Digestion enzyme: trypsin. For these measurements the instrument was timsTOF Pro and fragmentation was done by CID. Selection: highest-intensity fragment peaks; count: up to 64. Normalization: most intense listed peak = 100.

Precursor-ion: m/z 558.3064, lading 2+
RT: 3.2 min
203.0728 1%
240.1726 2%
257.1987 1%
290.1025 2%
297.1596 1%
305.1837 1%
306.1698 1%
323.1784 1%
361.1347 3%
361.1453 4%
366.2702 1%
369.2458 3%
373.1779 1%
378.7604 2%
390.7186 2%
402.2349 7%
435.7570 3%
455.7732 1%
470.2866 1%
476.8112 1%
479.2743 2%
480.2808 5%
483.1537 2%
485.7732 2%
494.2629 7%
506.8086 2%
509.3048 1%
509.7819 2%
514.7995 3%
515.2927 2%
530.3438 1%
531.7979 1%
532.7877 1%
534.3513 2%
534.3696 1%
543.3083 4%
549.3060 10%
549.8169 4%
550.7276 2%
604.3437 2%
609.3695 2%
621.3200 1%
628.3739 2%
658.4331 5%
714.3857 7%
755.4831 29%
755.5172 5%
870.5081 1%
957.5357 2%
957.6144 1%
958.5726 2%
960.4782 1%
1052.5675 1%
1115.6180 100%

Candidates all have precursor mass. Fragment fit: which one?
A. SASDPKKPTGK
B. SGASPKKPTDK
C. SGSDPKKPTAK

Pick A, SASDPKKPTGK. Matched ions (b and y): 11 for A, 1 for B and 1 for C.

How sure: 99%
Peak assignments: y(3) 305.1837, b(4) 361.1347, y(7)-18^2 369.2458, y(4) 402.2349, y(8)^2 435.7570, y(9)^2 479.2743, y(10)^2 514.7995, precursor-18^2 549.3060, y(6) 658.4331, b(7) 714.3857, y(7) 755.4831, y(8) 870.5081, y(9) 957.5357, precursor 1115.6180